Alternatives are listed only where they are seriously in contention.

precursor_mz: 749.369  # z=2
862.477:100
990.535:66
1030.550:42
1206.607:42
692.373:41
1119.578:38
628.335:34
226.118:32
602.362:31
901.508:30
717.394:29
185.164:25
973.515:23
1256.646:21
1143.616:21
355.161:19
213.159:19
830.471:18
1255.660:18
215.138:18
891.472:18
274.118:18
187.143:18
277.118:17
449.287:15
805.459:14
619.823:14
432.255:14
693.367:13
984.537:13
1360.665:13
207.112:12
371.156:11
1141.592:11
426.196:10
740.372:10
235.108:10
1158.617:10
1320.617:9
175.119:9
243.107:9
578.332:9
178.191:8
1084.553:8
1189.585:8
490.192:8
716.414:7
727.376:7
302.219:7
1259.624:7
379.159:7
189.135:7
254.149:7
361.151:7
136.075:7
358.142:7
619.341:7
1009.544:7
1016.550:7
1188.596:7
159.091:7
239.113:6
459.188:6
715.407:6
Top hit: GSFSEQGINEFLR(+14.02)
Estimated probability: 85%
Also possible: none in contention
Mods: methylation on R13
Formula: C66H100N18O22
Theoretical neutral mass: 1496.7260 Da
Cleavages seen: 10 of 12
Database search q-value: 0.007
Species: Homo sapiens
Order not shown by the fragments: G1-F3
Peak annotations:
862.477:100 y7
990.535:66 y8
1030.550:42 unknown
1206.607:42 y10
692.373:41 y5
1119.578:38 y9
628.335:34 unknown
226.118:32 unknown
602.362:31 unknown
901.508:30 unknown
717.394:29 unknown
185.164:25 unknown
973.515:23 y8-NH3
1256.646:21 unknown
1143.616:21 unknown
355.161:19 unknown
213.159:19 unknown
830.471:18 unknown
1255.660:18 unknown
215.138:18 unknown
891.472:18 unknown
274.118:18 b3-H2O
187.143:18 unknown
277.118:17 int(EF)
449.287:15 y3
805.459:14 y6
619.823:14 unknown
432.255:14 unknown
693.367:13 unknown
984.537:13 unknown
1360.665:13 unknown
207.112:12 int(SF-CO)
371.156:11 unknown
1141.592:11 unknown
426.196:10 unknown
740.372:10 parent-H2O++
235.108:10 int(SF)
1158.617:10 unknown
1320.617:9 unknown
175.119:9 unknown
243.107:9 unknown
578.332:9 y4
178.191:8 unknown
1084.553:8 unknown
1189.585:8 y10-NH3
490.192:8 b5-H2O
716.414:7 unknown
727.376:7 unknown
302.219:7 y2
1259.624:7 unknown
379.159:7 b4
189.135:7 y1
254.149:7 unknown
361.151:7 b4-H2O
136.075:7 unknown
358.142:7 unknown
619.341:7 unknown
1009.544:7 unknown
1016.550:7 unknown
1188.596:7 y10-H2O
159.091:7 unknown
239.113:6 unknown
459.188:6 unknown
715.407:6 unknown

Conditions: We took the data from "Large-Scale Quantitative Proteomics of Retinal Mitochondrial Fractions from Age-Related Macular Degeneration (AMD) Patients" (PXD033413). Biological source: Homo sapiens. Label-free quantitative proteomics of organelle (mitochondria)-enriched fractions of retinal pigment epithelium from human donor eyes, comparing donors without AMD (Minnesota Grading System stage 1) with donors with early AMD (stage 2). The aim is to find dysregulation of the RPE mitochondrial proteome during the transition from healthy aging to early AMD. Experimental condition: material: retinal pigment epithelium, organelle-enriched fraction; clinical group: no AMD (Minnesota Grading System stage 1). Protein cleavage by trypsin. Mass spectrometer used: Orbitrap Fusion Lumos.